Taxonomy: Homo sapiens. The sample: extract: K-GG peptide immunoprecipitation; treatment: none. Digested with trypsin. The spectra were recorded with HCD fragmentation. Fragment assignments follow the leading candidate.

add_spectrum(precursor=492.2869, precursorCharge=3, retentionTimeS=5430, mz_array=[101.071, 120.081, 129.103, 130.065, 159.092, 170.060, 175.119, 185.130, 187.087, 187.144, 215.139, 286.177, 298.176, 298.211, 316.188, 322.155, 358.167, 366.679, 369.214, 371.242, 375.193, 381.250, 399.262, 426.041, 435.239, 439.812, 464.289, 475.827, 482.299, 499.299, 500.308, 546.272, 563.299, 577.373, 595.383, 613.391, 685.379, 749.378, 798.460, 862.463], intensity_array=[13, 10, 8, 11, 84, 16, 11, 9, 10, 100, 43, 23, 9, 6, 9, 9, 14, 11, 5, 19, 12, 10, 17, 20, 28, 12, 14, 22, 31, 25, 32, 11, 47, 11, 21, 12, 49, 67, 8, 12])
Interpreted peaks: 187.144 a2 | 159.092 W immonium | 749.378 y5 | 685.379 y5-CH4SO | 563.299 y4 | 215.139 b2 | 500.308 b5 | 482.299 b5-H2O | 435.239 y3 | 499.299 y4-CH4SO | 286.177 TLA internal | 595.383 b6-H2O | 371.242 y3-CH4SO | 399.262 LTLA internal | 101.071 Q immonium | 613.391 b6 | 862.463 y6 | 375.193 y5++ | 366.679 y5-NH3++ | 546.272 y4-NH3 | 175.119 y1 | 322.155 y2 | 316.188 b3 | 298.176 b3-H2O | 185.130 LA internal | 798.460 y6-CH4SO | 298.211 LAL internal
Best match: TLTLALIWQLM(ox)R
Assignment confidence: very strong, 99%
Formula: C68H115N17O17S
Theoretical neutral mass: 1473.8378 Da
Precursor mass error: +0.8 ppm
Share of listed intensity explained: 81%
Cleavages seen: 9 of 11
From protein: Plastin-2 (LCP1, P13796)
Protein's organism: Homo sapiens
Residues whose order the peaks leave open: T1-L2, L4-A5